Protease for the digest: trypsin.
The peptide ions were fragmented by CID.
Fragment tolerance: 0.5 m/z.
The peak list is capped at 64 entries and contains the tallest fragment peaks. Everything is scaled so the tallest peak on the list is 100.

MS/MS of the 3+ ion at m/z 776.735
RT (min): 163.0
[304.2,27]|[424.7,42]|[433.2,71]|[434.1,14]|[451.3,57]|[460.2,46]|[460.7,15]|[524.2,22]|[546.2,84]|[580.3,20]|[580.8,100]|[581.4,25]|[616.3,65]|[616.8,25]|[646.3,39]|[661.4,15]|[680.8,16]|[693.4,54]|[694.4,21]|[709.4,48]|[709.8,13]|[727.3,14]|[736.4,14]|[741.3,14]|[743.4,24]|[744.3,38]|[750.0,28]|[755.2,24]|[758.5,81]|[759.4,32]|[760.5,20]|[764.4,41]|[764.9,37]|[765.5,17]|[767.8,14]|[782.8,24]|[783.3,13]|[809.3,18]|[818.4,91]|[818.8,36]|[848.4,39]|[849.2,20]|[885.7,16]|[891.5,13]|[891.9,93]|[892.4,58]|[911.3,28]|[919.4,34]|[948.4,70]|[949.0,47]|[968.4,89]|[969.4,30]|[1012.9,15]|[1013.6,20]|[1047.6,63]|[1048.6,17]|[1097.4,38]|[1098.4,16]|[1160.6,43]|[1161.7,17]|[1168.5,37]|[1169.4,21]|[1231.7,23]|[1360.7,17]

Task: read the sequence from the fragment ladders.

Precursor at m/z 776.735 and 3+, hence neutral mass 2327.183 Da.

y series from the C-terminal end, starting value H2O + H+ (19.018):
y2 304.2: +285.2 = a gap that fits E + R, or V + W (order open)
y3 433.2: +129.0 = E
y4 546.2: +113.0 = L/I
y5 693.4: +147.2 = F
y6 764.4: +71.0 = A
y7 911.3: +146.9 = tentatively F, or M(+15.99)
y8 968.4: +57.1 = G
y9 1097.4: +129.0 = E
y10 1168.5: +71.1 = A
Last y ion to whole peptide (MH+): 1159.7 = residues left unassigned

b fragments, read from the N-terminus, starting with one proton (1.007):
b? 646.3: +645.3 = residues left unassigned
b? 848.4: +202.1 = a gap that fits A + M, or D + S, or T + T (order open)
b? 919.4: +71.0 = A
b? 1047.6: +128.2 = Q
b? 1160.6: +113.0 = L/I
b? 1231.7: +71.1 = A
b? 1360.7: +129.0 = E

The steps fix [645.3][202.1]AQLAEG[146.9]AFLE[285.2], where a mass stands for residues that they leave open. L = Leu or Ile.

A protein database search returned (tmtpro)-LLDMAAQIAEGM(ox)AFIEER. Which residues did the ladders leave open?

- (tmtpro)-LLD: calculated 645.402, observed 645.3
- MA: calculated 202.078, observed 202.1
- M(ox): calculated 147.035, observed 146.9
- ER: calculated 285.144, observed 285.2
Calculated mass 2327.183 Da; observed 2327.183 Da.

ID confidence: 0.99
Peak labels: 891.9: b14^2+, 818.4: b13^2+, 968.4: y8, 546.2: y4, 433.2: y3, 948.4: b15^2+, 616.3: b9^2+, 1047.6: b7, 693.4: y5, 709.4: b11^2+, 1160.6: b8, 764.4: y6, 848.4: b5, 646.3: b3, 1097.4: y9, 1168.5: y10, 919.4: b6, 969.4: y8 M+1, 911.3: y7, 304.2: y2, 782.8: b12^2+, 1231.7: b9, 524.2: b7^2+, 1169.4: y10 M+1, 694.4: y5 M+1, 849.2: b5 M+1, 1360.7: b10, 1161.7: b8 M+1, 1048.6: b7 M+1, 680.8: b10^2+, 1098.4: y9 M+1, 1012.9: b16^2+, 741.3: y13^2+, 434.1: y3 M+1, 891.5: a6